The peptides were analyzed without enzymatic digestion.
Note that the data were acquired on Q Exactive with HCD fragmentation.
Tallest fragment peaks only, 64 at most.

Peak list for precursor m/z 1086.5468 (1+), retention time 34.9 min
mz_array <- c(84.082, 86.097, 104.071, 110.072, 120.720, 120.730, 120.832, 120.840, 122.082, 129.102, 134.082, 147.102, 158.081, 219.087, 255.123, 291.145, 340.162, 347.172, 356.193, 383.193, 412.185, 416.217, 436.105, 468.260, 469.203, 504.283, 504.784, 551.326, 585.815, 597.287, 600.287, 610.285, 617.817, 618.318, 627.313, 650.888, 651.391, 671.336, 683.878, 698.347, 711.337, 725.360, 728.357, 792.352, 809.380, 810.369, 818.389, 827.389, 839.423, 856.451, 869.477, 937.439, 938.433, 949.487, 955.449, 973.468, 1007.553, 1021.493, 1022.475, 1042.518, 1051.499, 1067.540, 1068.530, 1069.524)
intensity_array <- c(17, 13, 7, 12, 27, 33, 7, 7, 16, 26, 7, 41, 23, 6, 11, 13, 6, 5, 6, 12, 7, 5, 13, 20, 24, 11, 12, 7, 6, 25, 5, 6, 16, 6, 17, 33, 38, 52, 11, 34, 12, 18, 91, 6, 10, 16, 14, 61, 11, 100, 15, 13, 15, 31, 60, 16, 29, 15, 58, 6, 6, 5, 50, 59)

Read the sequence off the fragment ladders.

Precursor neutral mass is 1085.540 Da (m/z 1086.5468, charge state 1+).

y series from the C-terminal end, starting value H2O + H+ (19.018):
y? 671.336: +652.318 = residues not identified by this step
y? 728.357: +57.021 = G
y? 856.451: +128.094 = K
MH+ - last y ion: 230.10 = perhaps E + T, or M + V (order unknown)

In the b series, reading runs from the N-terminus and begins at a proton (1.007):
b? 416.217: +415.210 = residues not identified by this step
b? 627.313: +211.096 = perhaps N + P (order unknown)
b? 698.347: +71.034 = A
b? 827.389: +129.042 = E
b? 955.449: +128.060 = Q
Between the last b ion and the whole peptide (MH+ - H2O): 113.09 = L/I

Together the steps give <230.10>KG<211.096>AEQL, with each open stretch written as its mass. Each L may be isoleucine.

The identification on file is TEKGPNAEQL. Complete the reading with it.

TE accounts for the 230.10 gap (calc. 230.090).
PN accounts for the 211.096 gap (calc. 211.096).
The peptide's calculated mass is 1085.535 Da.

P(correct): 0.99
Assigned peaks: {"84.08": "imm(K-NH3)", "86.10": "imm(L/I)", "340.16": "internal GPNA", "412.19": "internal PNAE", "416.22": "b4", "610.29": "b6-NH3", "627.31": "b6", "671.34": "y6", "698.35": "b7", "711.34": "y7-NH3", "728.36": "y7", "809.38": "b8-H2O", "810.37": "b8-NH3", "827.39": "b8", "839.42": "y8-NH3", "856.45": "y8", "937.44": "b9-H2O", "955.45": "b9", "1068.53": "precursor-H2O", "1069.52": "precursor-NH3"}